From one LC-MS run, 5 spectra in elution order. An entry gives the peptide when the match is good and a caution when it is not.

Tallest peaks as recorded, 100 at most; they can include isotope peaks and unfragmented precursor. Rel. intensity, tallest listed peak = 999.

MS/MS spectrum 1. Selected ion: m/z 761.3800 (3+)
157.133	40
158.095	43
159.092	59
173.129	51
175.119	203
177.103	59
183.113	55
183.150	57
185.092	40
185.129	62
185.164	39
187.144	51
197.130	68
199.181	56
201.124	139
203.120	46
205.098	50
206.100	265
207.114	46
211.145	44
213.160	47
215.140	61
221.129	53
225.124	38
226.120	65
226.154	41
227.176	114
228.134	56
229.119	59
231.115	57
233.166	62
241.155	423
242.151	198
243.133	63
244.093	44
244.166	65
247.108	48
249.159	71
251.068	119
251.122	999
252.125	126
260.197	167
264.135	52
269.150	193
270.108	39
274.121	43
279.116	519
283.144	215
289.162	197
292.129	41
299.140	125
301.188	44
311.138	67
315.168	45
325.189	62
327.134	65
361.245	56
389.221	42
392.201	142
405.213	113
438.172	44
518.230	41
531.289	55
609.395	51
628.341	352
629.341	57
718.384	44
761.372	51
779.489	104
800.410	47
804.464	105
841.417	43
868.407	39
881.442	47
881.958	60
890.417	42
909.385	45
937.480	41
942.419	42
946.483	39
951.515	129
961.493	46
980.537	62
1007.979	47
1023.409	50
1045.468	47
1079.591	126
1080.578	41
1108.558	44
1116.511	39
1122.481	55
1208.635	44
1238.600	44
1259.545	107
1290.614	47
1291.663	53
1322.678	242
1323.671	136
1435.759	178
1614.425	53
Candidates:
1. MFLQYYLNEQGDRVYTLK isolated at M+1 45%
2. MFLQ[Deamidated]YYLNEQGDRVYTLK 40%
Deamidation and a 13C precursor both add about 1 Da.
Explained peaks (best match): 251.122 = a2 | 252.125 = a2 isotope | 260.197 = y2 | 279.116 = b2 | 361.245 = y3 | 389.221 = internal-FLQ | 392.201 = b3 | 405.213 = internal-LQY | 531.289 = y9-H2O++ | 718.384 = y12++ | 779.489 = y6 | 881.442 = y14++ | 951.515 = y8 | 1079.591 = y9 | 1208.635 = y10 | 1322.678 = y11 | 1323.671 = y11 isotope | 1435.759 = y12

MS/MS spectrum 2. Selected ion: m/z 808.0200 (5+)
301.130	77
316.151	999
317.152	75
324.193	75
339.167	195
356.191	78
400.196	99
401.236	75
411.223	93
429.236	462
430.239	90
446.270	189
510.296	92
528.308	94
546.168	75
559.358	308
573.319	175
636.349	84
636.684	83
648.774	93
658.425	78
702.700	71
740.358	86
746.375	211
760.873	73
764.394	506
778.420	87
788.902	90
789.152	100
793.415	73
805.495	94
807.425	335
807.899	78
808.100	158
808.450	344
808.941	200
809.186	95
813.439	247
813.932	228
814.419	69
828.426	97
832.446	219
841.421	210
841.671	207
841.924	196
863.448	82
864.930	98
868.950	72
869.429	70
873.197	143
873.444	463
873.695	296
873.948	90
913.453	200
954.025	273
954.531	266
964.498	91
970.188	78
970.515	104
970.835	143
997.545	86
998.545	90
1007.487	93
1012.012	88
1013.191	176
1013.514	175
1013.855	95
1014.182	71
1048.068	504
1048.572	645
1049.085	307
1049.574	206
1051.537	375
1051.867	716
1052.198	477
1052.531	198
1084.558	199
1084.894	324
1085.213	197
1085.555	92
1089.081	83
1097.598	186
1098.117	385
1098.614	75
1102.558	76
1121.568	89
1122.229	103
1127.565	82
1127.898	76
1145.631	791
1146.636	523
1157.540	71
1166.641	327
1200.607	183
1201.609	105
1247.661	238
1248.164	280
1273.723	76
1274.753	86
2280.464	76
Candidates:
1. SVELVQQVDEDDAIYHVTSPALGGHTKPQDFVILASR isolated at M+1 90%
Explained peaks: 301.130 = internal-YH | 316.151 = b3 | 317.152 = b3 isotope | 356.191 = internal-VQQ | 400.196 = internal-YHV | 411.223 = b4-H2O | 429.236 = b4 | 430.239 = b4 isotope | 446.270 = y4 | 510.296 = b5-H2O | 528.308 = b5 | 559.358 = y5 | 573.319 = y10++ | 636.349 = y18+++ | 636.684 = y18+++ isotope | 658.425 = y6 | 805.495 = y7 | 813.439 = y15++ | 954.025 = y18++ | 954.531 = y18++ isotope | 970.188 = y27+++ | 970.515 = y27+++ isotope | 997.545 = y19++ | 1013.191 = y28+++ | 1048.068 = y20++ | 1048.572 = y20++ isotope | 1051.537 = y29+++ | 1051.867 = y29+++ isotope | 1052.198 = y29+++ 2nd isotope | 1052.531 = y29+++ 3rd isotope | 1084.558 = y30+++ | 1084.894 = y30+++ isotope | 1089.081 = y21-NH3++ | 1097.598 = y21++ | 1127.565 = b10 | 1145.631 = y10 | 1146.636 = y10 isotope | 1247.661 = y23++ | 1248.164 = y23++ isotope | 1273.723 = y11

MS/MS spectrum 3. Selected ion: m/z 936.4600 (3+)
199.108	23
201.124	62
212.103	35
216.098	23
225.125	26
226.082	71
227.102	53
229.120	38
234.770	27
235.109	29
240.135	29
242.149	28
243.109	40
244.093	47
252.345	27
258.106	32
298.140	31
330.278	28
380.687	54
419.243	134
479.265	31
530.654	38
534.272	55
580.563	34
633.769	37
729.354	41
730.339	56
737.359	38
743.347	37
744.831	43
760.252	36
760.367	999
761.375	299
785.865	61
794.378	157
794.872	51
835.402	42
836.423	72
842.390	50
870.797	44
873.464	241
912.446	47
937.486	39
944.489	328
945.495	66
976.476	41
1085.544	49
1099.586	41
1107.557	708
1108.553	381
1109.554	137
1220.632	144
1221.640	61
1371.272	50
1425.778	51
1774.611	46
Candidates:
1. VTDN[Deamidated]GLQKVEMENQIYAIPEDIMR 80%
2. VTDNGLQ[Deamidated]KVEMENQIYAIPEDIMR 10%
The peaks do not settle the modification site.
Explained peaks (best match): 199.108 = internal-PE-CO | 201.124 = b2 | 216.098 = internal-EN-CO | 226.082 = internal-EN-H2O | 227.102 = internal-PE | 229.120 = internal-VE | 235.109 = internal-YA | 242.149 = internal-LQ | 243.109 = internal-NQ | 244.093 = internal-EN | 298.140 = b3-H2O | 380.687 = y6++ | 419.243 = y3 | 534.272 = y4 | 729.354 = b7 | 730.339 = b13++ | 743.347 = y6-NH3 | 760.367 = y6 | 761.375 = y6 isotope | 785.865 = b14-NH3++ | 794.378 = b14++ | 794.872 = b14++ isotope | 842.390 = b15-NH3++ | 873.464 = y7 | 944.489 = y8 | 945.495 = y8 isotope | 1085.544 = b10 | 1107.557 = y9 | 1108.553 = y9 isotope | 1109.554 = y9 2nd isotope | 1220.632 = y10 | 1221.640 = y10 isotope

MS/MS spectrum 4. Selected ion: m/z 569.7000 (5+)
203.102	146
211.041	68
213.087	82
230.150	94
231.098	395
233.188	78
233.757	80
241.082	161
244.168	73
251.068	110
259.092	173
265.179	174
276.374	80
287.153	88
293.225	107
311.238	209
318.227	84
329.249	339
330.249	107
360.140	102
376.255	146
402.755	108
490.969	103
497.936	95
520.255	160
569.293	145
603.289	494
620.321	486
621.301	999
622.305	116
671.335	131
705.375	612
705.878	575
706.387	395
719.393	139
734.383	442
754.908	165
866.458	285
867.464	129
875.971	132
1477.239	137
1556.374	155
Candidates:
1. FRSETITEEELVGLMNKFVEDTKK isolated at M+1 90%
Explained peaks: 203.102 = internal-ET-CO | 213.087 = internal-ET-H2O | 230.150 = internal-TK | 231.098 = internal-ET | 241.082 = internal-EE-H2O | 259.092 = internal-EE | 287.153 = b2-NH3 | 360.140 = internal-TEE | 376.255 = y3 | 520.255 = b4 | 603.289 = b5-H2O | 620.321 = y5 | 621.301 = b5 | 622.305 = b5 isotope | 705.375 = y12++ | 705.878 = y12++ isotope | 706.387 = a6 | 719.393 = y6 | 734.383 = b6 | 754.908 = y13++ | 866.458 = y7 | 867.464 = y7 isotope | 875.971 = y15++

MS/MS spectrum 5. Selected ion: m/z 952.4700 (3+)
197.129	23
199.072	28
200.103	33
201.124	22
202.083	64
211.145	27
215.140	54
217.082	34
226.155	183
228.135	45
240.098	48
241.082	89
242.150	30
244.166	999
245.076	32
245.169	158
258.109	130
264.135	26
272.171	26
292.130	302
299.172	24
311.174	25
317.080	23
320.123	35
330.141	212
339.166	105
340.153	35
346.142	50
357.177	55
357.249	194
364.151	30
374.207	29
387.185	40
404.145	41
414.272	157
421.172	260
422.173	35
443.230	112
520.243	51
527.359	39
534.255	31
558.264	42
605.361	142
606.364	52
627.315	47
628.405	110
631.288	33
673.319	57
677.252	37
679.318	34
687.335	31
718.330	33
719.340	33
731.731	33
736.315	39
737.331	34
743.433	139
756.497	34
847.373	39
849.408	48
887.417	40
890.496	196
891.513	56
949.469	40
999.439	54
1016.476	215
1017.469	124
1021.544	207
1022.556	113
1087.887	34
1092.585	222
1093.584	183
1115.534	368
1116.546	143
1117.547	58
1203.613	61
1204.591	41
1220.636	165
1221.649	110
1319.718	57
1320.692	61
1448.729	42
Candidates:
1. NSQLDKNSEVYQEVQAMFDTLGIPK isolated at M+1 90%
Explained peaks: 197.129 = internal-TL-H2O | 199.072 = internal-SE-H2O | 200.103 = internal-QA | 202.083 = b2 | 211.145 = internal-IP | 215.140 = internal-TL | 217.082 = internal-SE | 226.155 = y2-H2O | 228.135 = internal-VQ | 240.098 = internal-QE-H2O | 242.150 = internal-QL | 244.166 = y2 | 245.169 = y2 isotope | 258.109 = internal-QE | 264.135 = internal-YQ-CO | 292.130 = internal-YQ | 299.172 = internal-VQA | 330.141 = b3 | 346.142 = internal-FDT-H2O | 357.177 = internal-QLD | 357.249 = y3 | 364.151 = internal-FDT | 387.185 = internal-DTLG | 414.272 = y4 | 421.172 = internal-YQE | 422.173 = internal-YQE isotope | 443.230 = b4 | 520.243 = internal-EVYQ | 527.359 = y5 | 558.264 = b10++ | 628.405 = y6 | 631.288 = b11-NH3++ | 743.433 = y7 | 887.417 = b8 | 890.496 = y8 | 999.439 = b9-NH3 | 1016.476 = b9 | 1021.544 = y9 | 1022.556 = y9 isotope | 1092.585 = y10 | 1093.584 = y10 isotope | 1115.534 = b10 | 1116.546 = b10 isotope | 1117.547 = b10 2nd isotope | 1203.613 = y11-NH3 | 1220.636 = y11 | 1221.649 = y11 isotope | 1319.718 = y12 | 1448.729 = y13

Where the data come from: The sample derives from Homo sapiens. Recorded for this sample: material: colon mucosa biopsy (sigmoid); clinical group: ulcerative colitis (non-inflamed tissue); method: nanoLC C18, Q Exactive Plus, positive DDA, label-free. enzyme=trypsin. Peptide fragmentation: HCD.